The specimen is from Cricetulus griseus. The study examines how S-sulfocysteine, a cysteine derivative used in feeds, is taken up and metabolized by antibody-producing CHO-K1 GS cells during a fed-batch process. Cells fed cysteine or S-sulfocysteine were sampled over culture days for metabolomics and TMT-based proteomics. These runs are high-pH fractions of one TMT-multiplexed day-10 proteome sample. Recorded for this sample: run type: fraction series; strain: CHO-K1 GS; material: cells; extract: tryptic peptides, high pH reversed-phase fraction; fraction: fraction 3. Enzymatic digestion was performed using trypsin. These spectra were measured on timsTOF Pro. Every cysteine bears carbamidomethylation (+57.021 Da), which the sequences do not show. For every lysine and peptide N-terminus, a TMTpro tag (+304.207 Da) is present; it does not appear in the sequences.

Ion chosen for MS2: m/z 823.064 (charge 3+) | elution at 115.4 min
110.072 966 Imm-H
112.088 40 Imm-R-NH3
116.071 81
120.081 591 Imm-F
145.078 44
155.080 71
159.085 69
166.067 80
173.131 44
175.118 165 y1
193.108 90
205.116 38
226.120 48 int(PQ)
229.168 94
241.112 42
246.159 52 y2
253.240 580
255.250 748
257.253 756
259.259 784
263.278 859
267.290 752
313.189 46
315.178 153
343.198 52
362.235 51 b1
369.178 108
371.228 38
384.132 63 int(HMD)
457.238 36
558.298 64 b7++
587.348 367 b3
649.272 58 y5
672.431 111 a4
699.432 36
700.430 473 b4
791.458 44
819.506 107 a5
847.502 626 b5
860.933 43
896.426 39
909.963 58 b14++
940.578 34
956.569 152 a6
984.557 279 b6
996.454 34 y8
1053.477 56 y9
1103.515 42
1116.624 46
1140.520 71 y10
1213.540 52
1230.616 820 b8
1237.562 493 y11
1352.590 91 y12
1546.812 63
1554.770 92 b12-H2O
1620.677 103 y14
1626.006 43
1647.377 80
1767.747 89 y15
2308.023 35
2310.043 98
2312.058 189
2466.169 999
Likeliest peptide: GPQLFHMDPSGTFVQCDAR - high
PTMs: only the fixed ones | Matched intensity: 45% | Cleavages seen: 13 of 18 | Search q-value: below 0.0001 | Measured neutral mass: 2466.170 Da | Order not fixed by the main ion series: P2-Q3, T12-V14, Q15-D17